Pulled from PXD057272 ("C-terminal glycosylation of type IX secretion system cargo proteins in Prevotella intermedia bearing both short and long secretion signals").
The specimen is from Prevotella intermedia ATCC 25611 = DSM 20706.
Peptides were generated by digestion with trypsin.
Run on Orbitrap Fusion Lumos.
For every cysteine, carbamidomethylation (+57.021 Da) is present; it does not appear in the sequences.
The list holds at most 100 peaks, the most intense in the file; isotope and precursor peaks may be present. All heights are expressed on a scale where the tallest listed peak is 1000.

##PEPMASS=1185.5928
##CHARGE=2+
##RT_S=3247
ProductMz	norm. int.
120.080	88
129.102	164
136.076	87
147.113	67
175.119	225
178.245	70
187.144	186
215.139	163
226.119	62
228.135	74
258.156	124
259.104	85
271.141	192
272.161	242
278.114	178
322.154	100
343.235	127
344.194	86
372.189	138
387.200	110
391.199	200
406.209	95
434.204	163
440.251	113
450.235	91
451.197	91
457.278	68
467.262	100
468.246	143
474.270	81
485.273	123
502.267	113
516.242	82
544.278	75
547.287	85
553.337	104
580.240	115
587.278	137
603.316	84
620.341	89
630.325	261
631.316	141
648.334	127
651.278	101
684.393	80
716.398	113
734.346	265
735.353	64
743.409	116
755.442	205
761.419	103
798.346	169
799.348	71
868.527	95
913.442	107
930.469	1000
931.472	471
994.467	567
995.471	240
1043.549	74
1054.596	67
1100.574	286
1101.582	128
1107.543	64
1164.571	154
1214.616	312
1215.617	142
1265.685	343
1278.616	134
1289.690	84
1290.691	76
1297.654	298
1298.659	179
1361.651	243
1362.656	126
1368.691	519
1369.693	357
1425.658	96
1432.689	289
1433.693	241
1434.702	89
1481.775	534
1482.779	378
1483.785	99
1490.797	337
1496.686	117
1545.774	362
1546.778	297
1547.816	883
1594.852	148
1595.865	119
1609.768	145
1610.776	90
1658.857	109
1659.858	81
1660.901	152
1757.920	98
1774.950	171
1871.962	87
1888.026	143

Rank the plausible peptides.
TLGVNYILAM[+15.9949]NGLPVFAEEM[+15.9949]R
How sure: almost certain, 99%

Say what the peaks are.
175.12 y1+ +R, 322.15 y2+ +M[+15.9949], 451.20 y3+ +E, 580.24 y4+ +E, 651.28 y5+ +A, 798.35 y6+ +F, 994.47 y8+ +PV, 1107.54 y9+ +L, 1164.57 y10+ +G, 1278.62 y11+ +N, 1425.66 y12+ +M[+15.9949], 1496.69 y13+ +A, 1609.77 y14+ +L, 215.14 b2+ +TL, 272.16 b3+ +G, 485.27 b5+ +VN, 648.33 b6+ +Y, 761.42 b7+ +I, 258.16 y2-CH4SO+, 387.20 y3-CH4SO+, 516.24 y4-CH4SO+, 587.28 y5-CH4SO+, 734.35 y6-CH4SO+, 930.47 y8-CH4SO+, 1043.55 y9-CH4SO+, 1100.57 y10-CH4SO+, 1214.62 y11-CH4SO+, 1361.65 y12-CH4SO+, 1432.69 y13-CH4SO+, 1545.77 y14-CH4SO+, 1658.86 y15-CH4SO+, 467.26 b5-H2O+, 468.25 b5-NH3+, 630.33 b6-H2O+, 743.41 b7-H2O+, 187.14 a2+, 457.28 a5+, 620.34 a6+, 271.14 GVN internal, 344.19 PVF internal, 391.20 NYI internal, 434.20 GVNY internal, 544.28 PVFAE internal, 120.08 immonium F, 136.08 immonium Y, 735.35 y6-CH4SO+ isotope, 799.35 y6+ isotope, 931.47 y8-CH4SO+ isotope, 995.47 y8+ isotope, 1101.58 y10-CH4SO+ isotope, 1215.62 y11-CH4SO+ isotope, 1362.66 y12-CH4SO+ isotope, 1433.69 y13-CH4SO+ isotope, 1434.70 y13-CH4SO+ 2nd isotope, 1546.78 y14-CH4SO+ isotope, 1610.78 y14+ isotope, 1659.86 y15-CH4SO+ isotope

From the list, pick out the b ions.
b2, b3, b5, b6 and b7.

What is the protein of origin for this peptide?
DNA mismatch repair protein MutS (CTM58_05170, A0A2M8TUD4), residues 446 to 466 (shared; other genes: 10).

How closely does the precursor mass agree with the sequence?
That is an error of -2.1 ppm, since the calculated m/z is 1185.5952.

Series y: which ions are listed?
y1, y2, y3, y4, y5, y6, y8, y9, y10, y11, y12, y13 and y14.